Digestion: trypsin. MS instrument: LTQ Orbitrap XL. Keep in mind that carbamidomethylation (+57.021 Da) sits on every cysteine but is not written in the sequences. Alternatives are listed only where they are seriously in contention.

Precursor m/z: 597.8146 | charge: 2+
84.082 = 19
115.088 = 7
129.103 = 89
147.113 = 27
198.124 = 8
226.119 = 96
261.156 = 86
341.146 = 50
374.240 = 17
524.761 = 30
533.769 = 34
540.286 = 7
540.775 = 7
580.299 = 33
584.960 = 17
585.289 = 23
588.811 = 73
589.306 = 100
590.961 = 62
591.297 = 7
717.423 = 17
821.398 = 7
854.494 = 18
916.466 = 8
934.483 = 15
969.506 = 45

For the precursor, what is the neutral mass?
The m/z less the proton mass (1.00728), all multiplied by 2, is 1193.615 Da.

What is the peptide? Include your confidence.
PQDHSQKLNK [high, 99%]

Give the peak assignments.
- 84.082: imm(K-NH3)
- 129.103: y1-H2O
- 147.113: y1
- 198.124: a2
- 226.119: b2
- 261.156: y2
- 341.146: b3
- 374.240: y3
- 524.761: b9^2
- 540.286: y9-H2O^2
- 540.775: y9-NH3^2
- 588.811: prec-H2O^2
- 589.306: prec-NH3^2
- 717.423: y6
- 821.398: b7
- 854.494: y7
- 916.466: b8-H2O
- 934.483: b8
- 969.506: y8

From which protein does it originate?
Large ribosomal subunit protein uL4 (rplD, Q88QN4), residues 88 to 97.